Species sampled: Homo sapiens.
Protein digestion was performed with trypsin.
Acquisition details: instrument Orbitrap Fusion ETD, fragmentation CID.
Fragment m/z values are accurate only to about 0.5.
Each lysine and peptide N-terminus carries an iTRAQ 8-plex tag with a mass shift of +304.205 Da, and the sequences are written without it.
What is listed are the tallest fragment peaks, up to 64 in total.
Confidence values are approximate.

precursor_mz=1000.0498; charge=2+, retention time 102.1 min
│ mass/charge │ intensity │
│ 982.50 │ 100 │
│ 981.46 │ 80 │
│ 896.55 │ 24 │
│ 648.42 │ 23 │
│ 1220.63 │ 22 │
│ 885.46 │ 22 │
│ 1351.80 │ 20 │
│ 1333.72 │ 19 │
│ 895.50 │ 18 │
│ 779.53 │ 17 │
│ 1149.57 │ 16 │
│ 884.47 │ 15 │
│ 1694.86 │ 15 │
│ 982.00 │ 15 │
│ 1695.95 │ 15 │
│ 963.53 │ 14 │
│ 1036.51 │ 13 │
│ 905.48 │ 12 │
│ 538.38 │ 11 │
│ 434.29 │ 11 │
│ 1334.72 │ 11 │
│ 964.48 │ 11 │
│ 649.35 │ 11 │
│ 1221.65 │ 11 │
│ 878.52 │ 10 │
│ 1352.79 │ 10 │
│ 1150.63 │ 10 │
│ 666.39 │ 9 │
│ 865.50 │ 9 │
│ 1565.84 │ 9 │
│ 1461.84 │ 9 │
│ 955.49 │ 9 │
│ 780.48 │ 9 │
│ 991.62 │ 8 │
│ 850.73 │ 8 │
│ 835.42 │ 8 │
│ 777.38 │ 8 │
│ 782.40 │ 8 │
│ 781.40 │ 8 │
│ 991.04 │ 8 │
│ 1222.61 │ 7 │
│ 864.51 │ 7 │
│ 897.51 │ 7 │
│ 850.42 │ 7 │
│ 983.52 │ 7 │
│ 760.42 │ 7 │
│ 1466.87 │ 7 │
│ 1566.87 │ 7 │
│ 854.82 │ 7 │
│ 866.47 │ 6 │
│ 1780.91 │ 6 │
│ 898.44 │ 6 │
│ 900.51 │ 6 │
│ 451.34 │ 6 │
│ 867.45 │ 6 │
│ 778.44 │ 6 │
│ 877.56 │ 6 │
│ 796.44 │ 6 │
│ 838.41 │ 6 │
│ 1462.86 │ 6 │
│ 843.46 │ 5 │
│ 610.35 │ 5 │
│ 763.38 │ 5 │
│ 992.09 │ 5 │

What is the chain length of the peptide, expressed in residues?
The peptide has 12 residues.

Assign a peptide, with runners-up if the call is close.
EVDEQMLAIQSK, probability 0.99

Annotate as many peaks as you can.
451.34 y1
538.38 y2
666.39 y3
779.53 y4
850.73 y5
963.53 y6
1351.80 y9
1466.87 y10
1565.84 y11
434.29 b1
648.42 b3
777.38 b4
905.48 b5
1036.51 b6
1149.57 b7
1220.63 b8
1333.72 b9
1461.84 b10
760.42 b4-NH3
877.56 a5
991.04 prec-H2O++
649.35 b3 isotope
780.48 y4 isotope
964.48 y6 isotope
1150.63 b7 isotope
1221.65 b8 isotope
1352.79 y9 isotope
1462.86 b10 isotope
1566.87 y11 isotope

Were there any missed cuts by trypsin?
Missed sites: 0.

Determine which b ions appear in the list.
b1, b3, b4, b5, b6, b7, b8, b9 and b10.

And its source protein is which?
Tubulin beta-3 chain (TUBB3, Q13509), residues 325 to 336; it is shared, with other genes numbering 1.

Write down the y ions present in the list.
y1, y2, y3, y4, y5, y6, y9, y10 and y11.